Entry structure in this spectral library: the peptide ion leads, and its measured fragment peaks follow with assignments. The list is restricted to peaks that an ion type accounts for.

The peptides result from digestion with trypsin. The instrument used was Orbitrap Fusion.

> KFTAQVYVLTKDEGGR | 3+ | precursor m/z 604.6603
- (230.149,6%) (internal TK)
- (258.159,6%) (b(2)-H2O)
- (276.170,13%) (b(2))
- (289.162,9%) (y(3))
- (301.151,9%) (internal TAQ)
- (331.166,8%) (y(6)++)
- (381.690,18%) (y(7)++)
- (400.218,6%) (internal TAQV)
- (418.204,26%) (y(4))
- (438.232,14%) (y(8)++)
- (469.261,6%) (b(8)++)
- (487.767,5%) (y(9)++)
- (533.231,43%) (y(5))
- (569.295,14%) (y(10)++)
- (576.316,10%) (b(5))
- (598.655,27%) (parent-H2O+++)
- (598.985,61%) (parent-NH3+++)
- (618.830,11%) (y(11)++)
- (661.325,34%) (y(6))
- (673.857,5%) (y(12)-H2O++)
- (674.351,8%) (y(12)-NH3++)
- (675.380,27%) (b(6))
- (682.861,17%) (y(12)++)
- (697.886,8%) (b(12)++)
- (718.378,25%) (y(13)++)
- (759.901,6%) (y(14)-H2O++)
- (762.373,72%) (y(7))
- (768.902,100%) (y(14)++)
- (833.432,8%) (y(15)-H2O++)
- (838.442,25%) (b(7))
- (842.436,82%) (y(15)++)
- (875.455,52%) (y(8))
- (937.510,26%) (b(8))
- (974.522,26%) (y(9))
- (1050.595,9%) (b(9))
- (1137.584,34%) (y(10))
- (1151.649,5%) (b(10))
- (1236.655,10%) (y(11))
Estimated confidence: firm

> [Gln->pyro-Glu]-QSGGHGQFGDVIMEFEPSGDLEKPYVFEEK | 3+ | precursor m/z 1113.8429
- (258.145,18%) (y(2)-H2O)
- (261.090,18%) (internal ME)
- (276.155,20%) (y(2))
- (357.140,20%) (internal PSGD)
- (422.180,21%) (a(5))
- (450.175,31%) (b(5))
- (552.268,25%) (y(4))
- (583.768,20%) (b(12)++)
- (635.253,50%) (b(7))
- (649.285,20%) (b(13)++)
- (727.359,28%) (y(12)++)
- (782.311,23%) (b(8))
- (819.408,89%) (y(14)++)
- (819.909,100%) (y(14)++ iso1)
- (883.940,20%) (y(15)++)
- (911.450,54%) (y(7))
- (954.372,34%) (b(10))
- (1039.543,20%) (y(8))
- (1053.445,69%) (b(11))
- (1108.181,15%) (parent-NH3+++)
- (1108.510,39%) (parent-NH3+++ iso1)
- (1166.521,83%) (b(12))
- (1426.608,20%) (b(14))
- (1427.616,25%) (b(14) iso1)
- (1637.798,49%) (y(14))
- (1638.804,66%) (y(14) iso1)
- (1702.703,27%) (b(16))
- (1703.717,39%) (b(16) iso1)
Estimated confidence: firm